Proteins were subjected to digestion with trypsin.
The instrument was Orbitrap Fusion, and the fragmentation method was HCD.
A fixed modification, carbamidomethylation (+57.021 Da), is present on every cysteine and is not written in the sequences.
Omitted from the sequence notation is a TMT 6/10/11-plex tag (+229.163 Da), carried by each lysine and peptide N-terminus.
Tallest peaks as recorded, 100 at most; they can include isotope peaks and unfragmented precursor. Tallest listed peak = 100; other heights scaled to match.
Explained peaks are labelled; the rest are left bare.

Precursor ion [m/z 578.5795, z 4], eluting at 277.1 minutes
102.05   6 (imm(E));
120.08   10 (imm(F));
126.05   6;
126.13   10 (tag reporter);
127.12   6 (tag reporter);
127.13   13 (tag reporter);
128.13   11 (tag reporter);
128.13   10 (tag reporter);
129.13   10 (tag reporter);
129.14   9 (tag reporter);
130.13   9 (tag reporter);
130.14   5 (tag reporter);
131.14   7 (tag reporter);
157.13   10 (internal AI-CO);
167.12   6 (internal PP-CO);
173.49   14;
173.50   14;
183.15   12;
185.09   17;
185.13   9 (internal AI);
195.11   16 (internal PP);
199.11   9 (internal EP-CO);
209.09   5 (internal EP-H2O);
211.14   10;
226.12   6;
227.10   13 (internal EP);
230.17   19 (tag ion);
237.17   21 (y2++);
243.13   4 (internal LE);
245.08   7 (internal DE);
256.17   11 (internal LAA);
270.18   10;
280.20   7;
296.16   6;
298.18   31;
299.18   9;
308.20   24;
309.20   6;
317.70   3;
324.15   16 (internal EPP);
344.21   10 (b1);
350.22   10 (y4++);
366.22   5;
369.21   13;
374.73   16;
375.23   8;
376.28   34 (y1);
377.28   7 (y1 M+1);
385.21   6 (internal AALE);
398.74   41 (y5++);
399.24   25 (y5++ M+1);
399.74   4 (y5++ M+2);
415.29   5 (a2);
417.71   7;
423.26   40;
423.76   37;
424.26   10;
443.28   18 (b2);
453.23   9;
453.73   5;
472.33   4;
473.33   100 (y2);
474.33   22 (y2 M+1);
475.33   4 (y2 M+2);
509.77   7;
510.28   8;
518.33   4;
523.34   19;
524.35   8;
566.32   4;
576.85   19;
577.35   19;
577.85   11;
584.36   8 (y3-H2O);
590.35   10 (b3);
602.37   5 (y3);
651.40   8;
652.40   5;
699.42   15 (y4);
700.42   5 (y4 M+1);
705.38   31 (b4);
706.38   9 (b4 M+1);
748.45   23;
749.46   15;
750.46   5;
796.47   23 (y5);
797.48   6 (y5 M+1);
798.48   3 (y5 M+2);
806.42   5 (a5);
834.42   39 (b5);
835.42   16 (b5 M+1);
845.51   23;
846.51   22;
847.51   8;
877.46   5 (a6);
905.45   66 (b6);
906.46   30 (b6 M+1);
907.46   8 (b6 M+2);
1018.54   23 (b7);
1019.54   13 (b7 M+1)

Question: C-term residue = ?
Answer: Lysine, i.e. K.

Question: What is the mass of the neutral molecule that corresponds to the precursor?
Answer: The value is 2310.289 Da, the product of (m/z − 1.00728) and 4.

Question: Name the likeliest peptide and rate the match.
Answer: NVFDEAILAALEPPEPK
Reliability: very strong, 99%

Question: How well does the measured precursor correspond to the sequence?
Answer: m/z (calc) = 578.5792; error = +0.5 ppm.

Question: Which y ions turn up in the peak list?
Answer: y1, y2, y3, y4 and y5.